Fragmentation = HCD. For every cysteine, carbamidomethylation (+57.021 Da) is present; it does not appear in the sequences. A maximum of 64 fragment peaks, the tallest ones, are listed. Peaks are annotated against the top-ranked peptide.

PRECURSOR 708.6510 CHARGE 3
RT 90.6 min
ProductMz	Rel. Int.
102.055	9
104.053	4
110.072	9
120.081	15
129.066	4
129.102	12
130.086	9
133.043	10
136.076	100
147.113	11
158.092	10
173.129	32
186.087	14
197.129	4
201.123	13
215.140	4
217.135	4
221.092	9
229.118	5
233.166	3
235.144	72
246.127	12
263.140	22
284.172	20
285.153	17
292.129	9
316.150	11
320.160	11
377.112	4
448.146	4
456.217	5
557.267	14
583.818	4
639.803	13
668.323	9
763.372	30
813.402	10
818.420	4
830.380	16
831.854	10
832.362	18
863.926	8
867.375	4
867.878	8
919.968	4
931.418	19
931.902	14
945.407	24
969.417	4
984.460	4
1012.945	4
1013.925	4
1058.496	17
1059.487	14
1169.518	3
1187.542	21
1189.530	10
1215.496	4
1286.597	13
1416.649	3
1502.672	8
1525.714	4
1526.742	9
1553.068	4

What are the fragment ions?
  136.08 imm Y
  235.14 a2
  945.41 y8
  263.14 b2
  1187.54 y10
  284.17 y2
  931.42 y17^2
  832.36 y14^2+i
  1058.50 y9
  830.38 y7
  557.27 y5
  201.12 internal EV-CO
  1286.60 y11
  129.10 y1-H2O
  320.16 b3
  147.11 y1
  316.15 internal SEV
  831.85 y14^2
  133.04 imm C(cam)
  102.06 imm E
  292.13 internal YGA
  221.09 internal YG
  130.09 y1-NH3
  110.07 imm H
  1502.67 y13
  456.22 y4
  229.12 internal EV
  377.11 internal CSE
  129.07 internal GA
  1012.95 y18^2
  197.13 internal LT-H2O
  215.14 internal LT
  448.15 internal ACSE
  867.38 y15^2
  1169.52 y10-H2O

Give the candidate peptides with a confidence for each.
VYGAACSEVEIDCLTGDHK
Assignment confidence: 99%

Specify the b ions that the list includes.
b2 and b3.

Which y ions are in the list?
y1, y2, y4, y5, y7, y8, y9, y10, y11, y13, y14, y15, y17 and y18.

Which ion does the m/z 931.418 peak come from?
m/z 931.418 corresponds to y17^2, i.e. the last 17 residues (GAACSEVEIDCLTGDHK), charge 2+.